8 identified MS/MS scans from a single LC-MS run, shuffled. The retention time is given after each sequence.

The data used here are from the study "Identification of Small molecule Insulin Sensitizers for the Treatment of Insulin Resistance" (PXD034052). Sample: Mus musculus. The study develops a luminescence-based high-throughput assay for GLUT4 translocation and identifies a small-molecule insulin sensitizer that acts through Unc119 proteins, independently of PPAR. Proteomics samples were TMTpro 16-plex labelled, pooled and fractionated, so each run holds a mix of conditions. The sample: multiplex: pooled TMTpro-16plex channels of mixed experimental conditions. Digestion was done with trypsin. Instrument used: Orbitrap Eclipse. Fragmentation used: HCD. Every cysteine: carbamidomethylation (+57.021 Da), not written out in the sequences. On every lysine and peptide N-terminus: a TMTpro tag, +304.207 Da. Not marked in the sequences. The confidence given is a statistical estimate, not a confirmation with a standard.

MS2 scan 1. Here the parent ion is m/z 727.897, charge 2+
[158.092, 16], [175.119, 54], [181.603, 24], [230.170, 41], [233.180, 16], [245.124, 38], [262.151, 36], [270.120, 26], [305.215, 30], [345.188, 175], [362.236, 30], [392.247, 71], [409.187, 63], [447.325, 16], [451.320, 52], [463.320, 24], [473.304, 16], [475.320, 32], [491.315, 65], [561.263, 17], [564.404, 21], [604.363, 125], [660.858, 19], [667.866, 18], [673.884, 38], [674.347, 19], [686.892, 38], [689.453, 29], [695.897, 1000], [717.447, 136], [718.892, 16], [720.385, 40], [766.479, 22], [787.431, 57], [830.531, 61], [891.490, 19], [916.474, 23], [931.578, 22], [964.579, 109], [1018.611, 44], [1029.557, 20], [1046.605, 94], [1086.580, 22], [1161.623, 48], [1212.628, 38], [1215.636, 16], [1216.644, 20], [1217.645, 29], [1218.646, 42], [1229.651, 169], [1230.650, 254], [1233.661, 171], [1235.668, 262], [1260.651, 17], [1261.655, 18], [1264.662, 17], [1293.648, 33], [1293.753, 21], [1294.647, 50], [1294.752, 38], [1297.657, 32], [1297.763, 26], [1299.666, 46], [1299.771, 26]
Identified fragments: 158.09 -> y1-NH3, 175.12 -> y1, 245.12 -> y2-NH3, 262.15 -> y2, 305.22 -> intact tag, 345.19 -> y3-CH4SO, 362.24 -> b1, 409.19 -> y3, 447.33 -> a2, 475.32 -> b2, 561.26 -> y5-CH4SO, 604.36 -> b3, 674.35 -> y6-CH4SO, 689.45 -> a4, 695.90 -> precursor-CH4SO 2+, 717.45 -> b4, 718.89 -> precursor-H2O 2+, 787.43 -> y7-CH4SO, 830.53 -> b5, 916.47 -> y8-CH4SO, 931.58 -> b6, 1018.61 -> a7, 1029.56 -> y9-CH4SO, 1046.61 -> b7
Top candidate: GLEILTDM[+15.9949]SR [confident, 99%]
RT: 29.6 min

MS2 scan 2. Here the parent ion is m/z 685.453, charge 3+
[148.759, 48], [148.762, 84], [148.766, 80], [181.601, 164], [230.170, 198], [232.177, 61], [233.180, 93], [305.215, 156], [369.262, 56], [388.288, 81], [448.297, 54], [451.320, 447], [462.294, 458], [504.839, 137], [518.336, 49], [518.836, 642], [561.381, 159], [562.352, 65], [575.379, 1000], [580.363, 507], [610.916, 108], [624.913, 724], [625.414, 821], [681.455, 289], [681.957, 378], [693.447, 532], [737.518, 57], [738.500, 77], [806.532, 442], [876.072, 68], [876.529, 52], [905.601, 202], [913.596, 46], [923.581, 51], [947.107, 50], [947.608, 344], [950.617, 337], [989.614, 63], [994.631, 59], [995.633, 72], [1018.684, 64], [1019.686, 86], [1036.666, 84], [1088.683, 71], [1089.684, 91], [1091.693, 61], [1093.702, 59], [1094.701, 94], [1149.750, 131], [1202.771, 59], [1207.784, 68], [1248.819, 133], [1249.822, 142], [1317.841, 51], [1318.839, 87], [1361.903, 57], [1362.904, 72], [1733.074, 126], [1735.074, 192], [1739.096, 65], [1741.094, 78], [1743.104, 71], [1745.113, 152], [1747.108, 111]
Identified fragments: 305.22 -> intact tag, 369.26 -> b1 2+, 451.32 -> y1, 462.29 -> b3 2+, 518.84 -> b4 2+, 562.35 -> y2-H2O, 575.38 -> b5 2+, 580.36 -> y2, 624.91 -> b6 2+, 625.41 -> b6 2+ isotope, 681.46 -> b7 2+, 681.96 -> b7 2+ isotope, 693.45 -> y3, 737.52 -> b1, 806.53 -> y4, 905.60 -> y5, 923.58 -> b3, 1018.68 -> y6, 1036.67 -> b4, 1149.75 -> b5, 1248.82 -> b6, 1249.82 -> b6 isotope, 1317.84 -> y9, 1361.90 -> b7, 1362.90 -> b7 isotope
Top candidate: KGELLVIIEK [confident, 99%]
RT: 52.3 min

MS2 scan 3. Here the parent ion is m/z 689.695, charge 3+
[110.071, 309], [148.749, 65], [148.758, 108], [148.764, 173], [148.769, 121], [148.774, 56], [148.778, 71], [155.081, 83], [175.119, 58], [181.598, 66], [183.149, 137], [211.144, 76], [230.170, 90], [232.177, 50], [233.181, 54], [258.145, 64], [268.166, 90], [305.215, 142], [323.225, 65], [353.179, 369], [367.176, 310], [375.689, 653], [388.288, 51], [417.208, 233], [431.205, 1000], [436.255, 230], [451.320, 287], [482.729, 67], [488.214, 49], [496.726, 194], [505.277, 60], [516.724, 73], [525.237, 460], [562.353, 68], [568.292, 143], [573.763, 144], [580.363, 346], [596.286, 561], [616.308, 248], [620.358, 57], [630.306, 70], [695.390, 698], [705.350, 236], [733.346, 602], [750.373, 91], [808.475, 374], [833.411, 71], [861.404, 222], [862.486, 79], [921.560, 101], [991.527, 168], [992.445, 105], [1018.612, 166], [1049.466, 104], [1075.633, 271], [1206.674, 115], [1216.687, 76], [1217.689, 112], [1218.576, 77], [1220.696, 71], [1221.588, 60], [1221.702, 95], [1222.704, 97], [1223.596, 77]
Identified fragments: 110.07 -> imm(H), 155.08 -> internal-GP, 183.15 -> internal-PL-CO, 211.14 -> internal-PL, 268.17 -> internal-GPL, 305.22 -> intact tag, 367.18 -> b3 2+, 431.21 -> b4 2+, 436.26 -> b1, 451.32 -> y1, 488.21 -> b5-NH3 2+, 496.73 -> b5 2+, 516.72 -> b6-NH3 2+, 525.24 -> b6 2+, 562.35 -> y2-H2O, 568.29 -> a2, 573.76 -> b7 2+, 580.36 -> y2, 596.29 -> b2, 630.31 -> b8 2+, 695.39 -> y3, 705.35 -> a3, 733.35 -> b3, 808.48 -> y4, 833.41 -> a4, 861.40 -> b4, 921.56 -> y5, 992.45 -> b5, 1018.61 -> y6, 1049.47 -> b6, 1075.63 -> y7, 1206.67 -> y8
Top candidate: MCHQMGPLIDEK [confident, 99%]
RT: 21.9 min

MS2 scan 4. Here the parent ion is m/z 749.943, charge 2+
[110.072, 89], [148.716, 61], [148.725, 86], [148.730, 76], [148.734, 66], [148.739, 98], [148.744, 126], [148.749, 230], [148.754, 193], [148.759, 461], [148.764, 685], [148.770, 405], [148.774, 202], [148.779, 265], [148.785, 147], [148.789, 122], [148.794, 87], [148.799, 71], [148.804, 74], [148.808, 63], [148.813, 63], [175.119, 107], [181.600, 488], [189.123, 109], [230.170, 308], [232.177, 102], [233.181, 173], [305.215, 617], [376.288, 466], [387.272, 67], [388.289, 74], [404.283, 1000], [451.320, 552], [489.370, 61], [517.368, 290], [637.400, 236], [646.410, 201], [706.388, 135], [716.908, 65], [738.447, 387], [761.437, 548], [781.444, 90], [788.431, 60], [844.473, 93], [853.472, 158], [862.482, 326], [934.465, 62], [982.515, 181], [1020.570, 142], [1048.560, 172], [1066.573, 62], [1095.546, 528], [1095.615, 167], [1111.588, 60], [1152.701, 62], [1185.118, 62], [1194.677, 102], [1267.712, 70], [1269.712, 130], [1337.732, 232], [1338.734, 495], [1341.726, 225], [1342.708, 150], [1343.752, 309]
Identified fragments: 305.22 -> intact tag, 376.29 -> a1, 404.28 -> b1, 451.32 -> y1, 489.37 -> a2, 517.37 -> b2, 637.40 -> y2, 646.41 -> b3, 738.45 -> y3, 761.44 -> b4, 844.47 -> b5-H2O, 853.47 -> y4, 862.48 -> b5, 982.52 -> y5, 1020.57 -> a6, 1048.56 -> b6
Top candidate: VLEDTWK [confident, 99%]
RT: 32.9 min

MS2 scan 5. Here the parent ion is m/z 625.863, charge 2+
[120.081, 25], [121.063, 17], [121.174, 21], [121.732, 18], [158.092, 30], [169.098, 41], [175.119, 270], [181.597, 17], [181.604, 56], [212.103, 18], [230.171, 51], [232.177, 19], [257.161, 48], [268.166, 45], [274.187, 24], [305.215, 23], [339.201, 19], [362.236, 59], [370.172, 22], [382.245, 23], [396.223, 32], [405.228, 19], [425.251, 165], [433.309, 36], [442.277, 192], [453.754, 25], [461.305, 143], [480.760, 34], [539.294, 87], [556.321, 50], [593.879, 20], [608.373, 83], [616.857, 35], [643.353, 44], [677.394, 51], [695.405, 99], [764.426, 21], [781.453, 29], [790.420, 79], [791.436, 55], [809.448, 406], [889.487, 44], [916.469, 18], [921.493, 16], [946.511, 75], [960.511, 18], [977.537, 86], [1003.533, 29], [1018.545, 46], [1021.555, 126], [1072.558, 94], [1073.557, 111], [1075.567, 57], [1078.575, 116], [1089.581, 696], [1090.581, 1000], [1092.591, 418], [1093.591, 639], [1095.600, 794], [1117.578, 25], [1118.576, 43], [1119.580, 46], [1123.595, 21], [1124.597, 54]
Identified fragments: 120.08 -> imm(F), 158.09 -> y1-NH3, 175.12 -> y1, 257.16 -> y2-NH3, 268.17 -> internal-PAV, 274.19 -> y2, 305.22 -> intact tag, 362.24 -> b1, 370.17 -> internal-SNPA, 425.25 -> y4-NH3, 433.31 -> a2, 442.28 -> y4, 461.31 -> b2, 539.29 -> y5-NH3, 556.32 -> y5, 608.37 -> b3, 616.86 -> precursor-H2O 2+, 643.35 -> y6, 677.39 -> b4-H2O, 695.41 -> b4, 781.45 -> a5, 790.42 -> y7, 791.44 -> b5-H2O, 809.45 -> b5, 889.49 -> y8, 960.51 -> b7-NH3, 977.54 -> b7
Top candidate: GVFSNPAVR [confident, 99%]
RT: 13.1 min

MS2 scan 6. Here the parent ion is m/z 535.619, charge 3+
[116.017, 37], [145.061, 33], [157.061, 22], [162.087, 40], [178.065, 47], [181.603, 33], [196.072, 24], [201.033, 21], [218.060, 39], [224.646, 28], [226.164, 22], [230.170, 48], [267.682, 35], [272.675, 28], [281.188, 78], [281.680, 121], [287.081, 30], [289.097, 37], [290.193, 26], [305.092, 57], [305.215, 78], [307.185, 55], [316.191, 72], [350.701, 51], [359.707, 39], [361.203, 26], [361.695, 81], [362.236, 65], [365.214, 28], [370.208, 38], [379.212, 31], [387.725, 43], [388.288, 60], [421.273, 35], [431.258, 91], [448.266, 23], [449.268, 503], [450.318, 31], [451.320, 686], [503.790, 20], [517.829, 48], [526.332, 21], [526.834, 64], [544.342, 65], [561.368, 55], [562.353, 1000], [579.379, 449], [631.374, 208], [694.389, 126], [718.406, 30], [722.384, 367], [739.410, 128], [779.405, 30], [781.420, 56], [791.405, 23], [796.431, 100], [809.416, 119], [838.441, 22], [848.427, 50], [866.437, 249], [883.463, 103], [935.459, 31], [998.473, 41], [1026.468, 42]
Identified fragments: 145.06 -> internal-SG, 218.06 -> internal-GC, 226.16 -> y1 2+, 281.68 -> y2-NH3 2+, 287.08 -> internal-CSG-H2O, 289.10 -> internal-CQ, 290.19 -> y2 2+, 305.09 -> internal-CSG, 305.22 -> intact tag, 361.70 -> y3-NH3 2+, 362.24 -> b1, 370.21 -> y3 2+, 421.27 -> a2, 431.26 -> b2-H2O, 449.27 -> b2, 451.32 -> y1, 544.34 -> b3-H2O, 561.37 -> y2-H2O, 562.35 -> b3, 579.38 -> y2, 694.39 -> a4, 722.38 -> b4, 739.41 -> y3, 779.41 -> y4-NH3, 781.42 -> a5, 791.41 -> b5-H2O, 796.43 -> y4, 809.42 -> b5, 838.44 -> a6, 848.43 -> b6-H2O, 866.44 -> b6, 883.46 -> y5, 998.47 -> a7, 1026.47 -> b7
Top candidate: GSLCSGCQK [confident, 99%]
RT: 6.1 min

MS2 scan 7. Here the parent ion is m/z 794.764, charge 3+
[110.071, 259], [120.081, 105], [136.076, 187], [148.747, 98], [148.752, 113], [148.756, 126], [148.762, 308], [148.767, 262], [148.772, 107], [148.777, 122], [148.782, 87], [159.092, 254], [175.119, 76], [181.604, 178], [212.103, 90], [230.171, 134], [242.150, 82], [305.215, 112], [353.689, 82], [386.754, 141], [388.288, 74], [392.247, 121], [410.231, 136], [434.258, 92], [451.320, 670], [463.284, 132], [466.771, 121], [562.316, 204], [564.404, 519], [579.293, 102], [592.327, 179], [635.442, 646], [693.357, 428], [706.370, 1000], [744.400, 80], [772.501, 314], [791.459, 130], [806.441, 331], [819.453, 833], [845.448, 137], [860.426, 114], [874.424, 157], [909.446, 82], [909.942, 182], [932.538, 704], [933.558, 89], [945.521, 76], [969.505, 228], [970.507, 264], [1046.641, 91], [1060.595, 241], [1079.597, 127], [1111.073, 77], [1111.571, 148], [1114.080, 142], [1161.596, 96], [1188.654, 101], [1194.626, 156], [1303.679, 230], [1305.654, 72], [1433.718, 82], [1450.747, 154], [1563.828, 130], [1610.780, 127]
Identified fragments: 110.07 -> imm(H), 120.08 -> imm(F), 242.15 -> internal-LQ, 305.22 -> intact tag, 386.75 -> y4 2+, 392.25 -> b1, 451.32 -> y1, 463.28 -> b2, 466.77 -> y5 2+, 564.40 -> y2, 592.33 -> b3, 635.44 -> y3, 706.37 -> b4, 772.50 -> y4, 791.46 -> a5, 819.45 -> b5, 874.42 -> b12 2+, 909.94 -> b13 2+, 932.54 -> b6, 1060.60 -> b7, 1079.60 -> y6, 1188.65 -> b8, 1194.63 -> y7, 1303.68 -> b9, 1305.65 -> y8-NH3, 1433.72 -> b10-NH3, 1450.75 -> b10, 1563.83 -> y10, 1610.78 -> b11
Top candidate: SAENILQQDFCHAIK [confident, 99%]
RT: 46.1 min

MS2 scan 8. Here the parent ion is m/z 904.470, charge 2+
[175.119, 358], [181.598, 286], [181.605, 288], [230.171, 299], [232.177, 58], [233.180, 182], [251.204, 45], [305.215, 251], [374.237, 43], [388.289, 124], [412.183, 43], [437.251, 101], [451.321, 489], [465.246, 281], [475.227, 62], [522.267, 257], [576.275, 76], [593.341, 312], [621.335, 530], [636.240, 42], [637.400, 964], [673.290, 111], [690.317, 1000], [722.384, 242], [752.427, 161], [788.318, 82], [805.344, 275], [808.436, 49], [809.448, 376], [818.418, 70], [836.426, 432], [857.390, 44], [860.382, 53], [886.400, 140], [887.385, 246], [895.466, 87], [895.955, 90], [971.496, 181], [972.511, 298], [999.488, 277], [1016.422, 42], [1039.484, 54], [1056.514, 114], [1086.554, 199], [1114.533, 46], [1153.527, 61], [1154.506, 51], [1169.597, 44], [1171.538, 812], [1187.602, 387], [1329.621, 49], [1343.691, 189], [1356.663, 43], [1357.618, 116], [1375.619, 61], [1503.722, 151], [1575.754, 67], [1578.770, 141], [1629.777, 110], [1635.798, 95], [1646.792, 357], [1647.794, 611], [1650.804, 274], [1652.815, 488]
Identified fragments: 305.22 -> intact tag, 437.25 -> a1, 451.32 -> y1, 465.25 -> b1, 522.27 -> b2, 593.34 -> a3, 621.34 -> b3, 637.40 -> y2, 722.38 -> b4, 752.43 -> y3, 808.44 -> a5, 809.45 -> y4, 818.42 -> b5-H2O, 836.43 -> b5, 895.47 -> precursor-H2O 2+, 895.96 -> precursor-NH3 2+, 971.50 -> a6, 972.51 -> y5, 999.49 -> b6, 1039.48 -> b7-NH3, 1056.51 -> b7, 1086.55 -> y6, 1153.53 -> b8-H2O, 1154.51 -> b8-NH3, 1169.60 -> y7-H2O, 1171.54 -> b8, 1187.60 -> y7, 1329.62 -> a9, 1343.69 -> y9, 1357.62 -> b9
Top candidate: CGVTNYGDWK [confident, 99%]
RT: 21.3 min